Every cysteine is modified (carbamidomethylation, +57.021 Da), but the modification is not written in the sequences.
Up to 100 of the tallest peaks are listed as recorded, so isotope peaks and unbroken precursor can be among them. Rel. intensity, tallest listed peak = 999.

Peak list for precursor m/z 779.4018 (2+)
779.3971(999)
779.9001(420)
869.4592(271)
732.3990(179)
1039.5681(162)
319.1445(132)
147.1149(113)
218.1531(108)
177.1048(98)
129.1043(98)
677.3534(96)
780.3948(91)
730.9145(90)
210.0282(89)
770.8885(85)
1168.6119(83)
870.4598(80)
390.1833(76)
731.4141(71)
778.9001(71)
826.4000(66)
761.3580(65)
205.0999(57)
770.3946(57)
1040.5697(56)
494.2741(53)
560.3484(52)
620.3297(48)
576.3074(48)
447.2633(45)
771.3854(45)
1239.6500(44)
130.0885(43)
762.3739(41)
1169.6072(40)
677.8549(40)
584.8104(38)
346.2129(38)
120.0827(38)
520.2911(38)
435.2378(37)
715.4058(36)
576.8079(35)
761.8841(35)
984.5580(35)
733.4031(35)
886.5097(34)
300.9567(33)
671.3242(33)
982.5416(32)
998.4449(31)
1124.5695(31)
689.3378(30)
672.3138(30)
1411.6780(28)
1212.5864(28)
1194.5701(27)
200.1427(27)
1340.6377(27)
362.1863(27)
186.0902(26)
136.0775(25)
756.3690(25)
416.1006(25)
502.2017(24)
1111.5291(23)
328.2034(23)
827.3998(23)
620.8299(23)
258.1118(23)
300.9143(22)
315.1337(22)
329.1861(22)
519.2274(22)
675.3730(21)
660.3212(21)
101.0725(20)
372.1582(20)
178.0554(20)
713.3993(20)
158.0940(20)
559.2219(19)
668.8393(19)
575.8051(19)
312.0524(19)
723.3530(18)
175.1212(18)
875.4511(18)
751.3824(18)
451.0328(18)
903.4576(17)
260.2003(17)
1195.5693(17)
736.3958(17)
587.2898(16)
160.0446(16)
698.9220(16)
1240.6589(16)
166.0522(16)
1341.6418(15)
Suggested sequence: GFNAEGIHGDLTQAK (near certain)
Mods: none
Chemical formula: C67H104N20O23
Monoisotopic mass: 1556.7583 Da
Explained intensity: 80%
Bond coverage: 13 of 14
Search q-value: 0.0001
Protein match: DEAD-box ATP-dependent RNA helicase CshA (cshA, A0A2X0QDV6)
Identified fragments: precursor++ = 779.3971 | precursor++ isotope = 779.9001 | y8 = 869.4592 | y7 = 732.3990 | y10 = 1039.5681 | b3 = 319.1445 | y1 = 147.1149 | y2 = 218.1531 | a2 = 177.1048 | y1-H2O = 129.1043 | y13++ = 677.3534 | precursor++ 2nd isotope = 780.3948 | precursor-NH3++ = 770.8885 | y11 = 1168.6119 | y8 isotope = 870.4598 | b4 = 390.1833 | b8 = 826.4000 | b2 = 205.0999 | precursor-H2O++ = 770.3946 | y10 isotope = 1040.5697 | y5 = 560.3484 | y12++ = 620.3297 | y4 = 447.2633 | precursor-NH3++ isotope = 771.3854 | y12 = 1239.6500 | y1-NH3 = 130.0885 | y11 isotope = 1169.6072 | y13++ isotope = 677.8549 | y11++ = 584.8104 | y3 = 346.2129 | imm. F = 120.0827 | y10++ = 520.2911 | y8++ = 435.2378 | y7 isotope = 733.4031 | b7-H2O = 671.3242 | y9 = 982.5416 | b10 = 998.4449 | b7 = 689.3378 | b7-NH3 = 672.3138 | b14 = 1411.6780 | b12 = 1212.5864 | b12-H2O = 1194.5701 | y2-H2O = 200.1427 | b13 = 1340.6377 | a4 = 362.1863 | int(NA) = 186.0902 | b5-NH3 = 502.2017 | b11 = 1111.5291 | y3-H2O = 328.2034 | b8 isotope = 827.3998 | y12++ isotope = 620.8299 | int(AEG) = 258.1118 | int(NAE) = 315.1337 | y3-NH3 = 329.1861 | b5 = 519.2274 | y6 = 675.3730 | imm. Q = 101.0725 | int(NAEG) = 372.1582 | int(NA-CO) = 158.0940 | b6-NH3 = 559.2219 | y13-NH3++ = 668.8393 | y11-H2O++ = 575.8051 | b12-H2O isotope = 1195.5693 | y12 isotope = 1240.6589 | b13 isotope = 1341.6418

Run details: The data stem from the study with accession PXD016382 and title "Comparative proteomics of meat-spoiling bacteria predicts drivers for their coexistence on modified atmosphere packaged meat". Recorded for this sample: material: bacterial cells; medium: meat simulation medium; time: exponential growth phase. For digestion, trypsin was used. Run on Q Exactive HF-X, fragmented with HCD.